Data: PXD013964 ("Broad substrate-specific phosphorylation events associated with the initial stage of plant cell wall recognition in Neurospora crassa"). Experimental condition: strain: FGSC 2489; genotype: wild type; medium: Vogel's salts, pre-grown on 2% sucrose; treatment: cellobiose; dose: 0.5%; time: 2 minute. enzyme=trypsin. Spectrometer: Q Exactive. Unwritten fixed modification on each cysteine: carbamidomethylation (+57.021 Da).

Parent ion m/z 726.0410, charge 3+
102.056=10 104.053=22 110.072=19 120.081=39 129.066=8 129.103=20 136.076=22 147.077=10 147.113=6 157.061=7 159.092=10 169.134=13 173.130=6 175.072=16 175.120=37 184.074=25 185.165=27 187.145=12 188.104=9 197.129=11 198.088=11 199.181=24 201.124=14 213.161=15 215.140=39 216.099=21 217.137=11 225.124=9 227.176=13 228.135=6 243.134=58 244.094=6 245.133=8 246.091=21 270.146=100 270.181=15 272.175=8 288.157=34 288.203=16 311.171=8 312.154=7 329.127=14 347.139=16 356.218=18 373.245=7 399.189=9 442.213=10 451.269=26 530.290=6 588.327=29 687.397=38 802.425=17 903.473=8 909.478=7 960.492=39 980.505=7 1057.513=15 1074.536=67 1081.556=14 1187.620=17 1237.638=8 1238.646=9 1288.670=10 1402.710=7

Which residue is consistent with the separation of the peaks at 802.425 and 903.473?
With a residue mass of 101.048, threonine (T) matches the gap of 101.048.

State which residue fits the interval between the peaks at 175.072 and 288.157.
Gap of 113.085 observed, consistent with residue mass 113.084 for leucine or isoleucine (L/I).

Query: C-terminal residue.
Arginine (R)

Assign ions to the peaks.
175.12 y1 +R, 288.20 y2 +I, 451.27 y3 +Y, 588.33 y4 +H, 687.40 y5 +V, 802.43 y6 +D, 903.47 y7 +T, 960.49 y8 +G, 1074.54 y9 +N, 1187.62 y10 +I, 1288.67 y11 +T, 1402.71 y12 +N, 175.07 b2 +SS, 288.16 b3 +L, 530.29 b5 +IE, 1057.51 y9-NH3, 157.06 b2-H2O, 270.15 b3-H2O, 147.08 a2, 173.13 int SL-CO, 187.15 int TI-CO, 188.10 int NT-CO, 197.13 int TI-H2O, 198.09 int NT-H2O, 199.18 int LI-CO, 201.12 int SL, 215.14 int TI, 216.10 int NT, 217.14 int LM-CO, 225.12 int IE-H2O, 227.18 int LI, 228.14 int IN, 243.13 int IE, 245.13 int LM, 246.09 int MN, 329.13 int MNT-H2O, 347.14 int MNT, 356.22 int LIE, 102.06 imm. E, 104.05 imm. M, 110.07 imm. H, 136.08 imm. Y

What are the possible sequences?
SSLIELMNTINGTDVHYIR - 99%

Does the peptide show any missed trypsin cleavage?
None.

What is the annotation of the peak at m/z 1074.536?
The ion at m/z 1074.536 is y9, corresponding to the last 9 residues (NGTDVHYIR), charge 1+.

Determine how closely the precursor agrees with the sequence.
Referenced to the computed m/z of 726.0404, the error is +0.8 ppm.

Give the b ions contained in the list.
b2, b3 and b5.